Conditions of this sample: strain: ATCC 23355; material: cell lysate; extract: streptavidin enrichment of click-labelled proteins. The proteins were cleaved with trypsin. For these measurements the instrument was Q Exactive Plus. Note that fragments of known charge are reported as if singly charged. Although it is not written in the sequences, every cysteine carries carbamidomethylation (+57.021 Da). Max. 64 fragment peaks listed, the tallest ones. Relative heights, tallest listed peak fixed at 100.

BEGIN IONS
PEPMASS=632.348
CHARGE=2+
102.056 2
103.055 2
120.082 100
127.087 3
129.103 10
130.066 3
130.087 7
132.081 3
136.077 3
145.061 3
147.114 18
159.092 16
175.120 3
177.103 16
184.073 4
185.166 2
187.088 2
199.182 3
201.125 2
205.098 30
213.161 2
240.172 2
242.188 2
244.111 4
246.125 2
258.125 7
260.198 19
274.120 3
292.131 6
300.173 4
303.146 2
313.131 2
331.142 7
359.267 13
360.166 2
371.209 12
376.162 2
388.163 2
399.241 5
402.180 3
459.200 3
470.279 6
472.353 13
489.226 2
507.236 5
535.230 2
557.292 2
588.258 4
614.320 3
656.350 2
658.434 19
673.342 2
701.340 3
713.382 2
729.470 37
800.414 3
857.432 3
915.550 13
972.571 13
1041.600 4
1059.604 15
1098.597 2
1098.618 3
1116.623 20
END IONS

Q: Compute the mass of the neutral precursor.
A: The value is 1262.681 Da, the product of (m/z − 1.00728) and 2.

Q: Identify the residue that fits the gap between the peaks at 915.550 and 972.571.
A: gap=57.021; residue=glycine (G); residue mass=57.021

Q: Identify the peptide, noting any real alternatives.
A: FGSGWAWLVLK
Confidence in the match: very strong

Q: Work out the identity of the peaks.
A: 147.11 y(1)+, 260.20 y(2)+, 359.27 y(3)+, 472.35 y(4)+, 658.43 y(5)+, 729.47 y(6)+, 915.55 y(7)+, 972.57 y(8)+, 1059.60 y(9)+, 1116.62 y(10)+, 205.10 b(2)+, 292.13 b(3)+, 535.23 b(5)+, 129.10 y(1)-H2O+, 130.09 y(1)-NH3+, 242.19 y(2)-H2O+, 1041.60 y(9)-H2O+, 1098.62 y(10)-H2O+, 187.09 b(2)-H2O+, 274.12 b(3)-H2O+, 331.14 b(4)-H2O+, 588.26 b(6)-H2O+, 177.10 a(2)+, 507.24 a(5)+, 145.06 internal-GS, 185.17 internal-LV-CO, 213.16 internal-LV, 244.11 internal-GW, 258.13 internal-WA, 300.17 internal-WL, 371.21 internal-AWL, 388.16 internal-GSGW, 399.24 internal-WLV, 402.18 internal-SGWA, 470.28 internal-AWLV, 557.29 internal-WAWL, 120.08 F immonium, 159.09 W immonium

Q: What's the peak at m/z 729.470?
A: m/z 729.470 represents y(6)+, namely the last 6 residues (AWLVLK), charge 1+.

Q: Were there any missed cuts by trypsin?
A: Zero.

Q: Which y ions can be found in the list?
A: y1, y2, y3, y4, y5, y6, y7, y8, y9 and y10.

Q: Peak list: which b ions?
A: b2, b3 and b5.